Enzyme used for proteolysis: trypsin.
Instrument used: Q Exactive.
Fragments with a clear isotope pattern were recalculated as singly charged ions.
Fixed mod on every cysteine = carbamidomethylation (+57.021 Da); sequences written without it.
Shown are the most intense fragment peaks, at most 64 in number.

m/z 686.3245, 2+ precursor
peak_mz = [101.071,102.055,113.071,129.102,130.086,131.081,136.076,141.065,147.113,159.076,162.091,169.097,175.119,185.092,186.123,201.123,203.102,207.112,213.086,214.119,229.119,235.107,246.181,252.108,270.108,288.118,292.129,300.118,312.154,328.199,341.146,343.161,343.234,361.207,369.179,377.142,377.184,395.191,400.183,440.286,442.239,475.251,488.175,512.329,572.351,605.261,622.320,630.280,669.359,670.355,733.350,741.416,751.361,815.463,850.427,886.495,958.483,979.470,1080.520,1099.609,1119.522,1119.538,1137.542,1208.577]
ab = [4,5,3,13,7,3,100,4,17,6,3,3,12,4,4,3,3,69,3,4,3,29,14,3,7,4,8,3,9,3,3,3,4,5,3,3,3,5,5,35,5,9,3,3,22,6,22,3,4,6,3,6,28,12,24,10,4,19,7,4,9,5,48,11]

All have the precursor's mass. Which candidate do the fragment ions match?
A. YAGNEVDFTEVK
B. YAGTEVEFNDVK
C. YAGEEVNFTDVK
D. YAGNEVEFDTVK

(B)

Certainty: 99%
Interpreted peaks: 102.06 (E immonium) | 129.10 (y1-H2O) | 130.09 (y1-NH3) | 131.08 (internal-GT-CO) | 136.08 (Y immonium) | 141.07 (internal-GT-H2O) | 147.11 (y1) | 159.08 (internal-GT) | 201.12 (internal-EV-CO) | 207.11 (a2) | 229.12 (internal-EV) | 235.11 (b2) | 246.18 (y2) | 270.11 (internal-GTE-H2O) | 288.12 (internal-GTE) | 292.13 (b3) | 361.21 (y3) | 377.14 (internal-FND) | 475.25 (y4) | 622.32 (y5) | 733.35 (y6-H2O) | 751.36 (y6) | 850.43 (y7) | 979.47 (y8) | 1080.52 (y9) | 1119.54 (y10-H2O) | 1137.54 (y10) | 1208.58 (y11)